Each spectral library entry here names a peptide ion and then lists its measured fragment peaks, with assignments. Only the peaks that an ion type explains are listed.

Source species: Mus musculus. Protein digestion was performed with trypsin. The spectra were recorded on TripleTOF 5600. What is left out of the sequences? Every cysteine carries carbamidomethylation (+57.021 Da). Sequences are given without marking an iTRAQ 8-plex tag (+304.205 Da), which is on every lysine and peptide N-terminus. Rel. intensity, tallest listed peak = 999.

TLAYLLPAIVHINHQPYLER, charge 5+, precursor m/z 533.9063
(136.0758,999) imm. Y
(175.1191,317) y1
(282.1784,344) internal LPA
(339.1902,306) y5++
(350.2155,202) internal IVH
(399.2281,202) y3-H2O
(406.2624,365) b1
(519.3392,421) b2
(590.3716,537) b3
(660.3398,230) y5-NH3
(677.3641,703) y5
(703.3693,230) y11++
(753.4366,153) b4
(787.4054,191) y6-H2O
(805.4068,126) y6
(866.5164,192) b5
(942.4840,191) y7
(1039.5088,115) y8-NH3
(1169.6123,240) y9
(1306.6586,268) y10
(1405.7299,191) y11
Assignment confidence: almost certain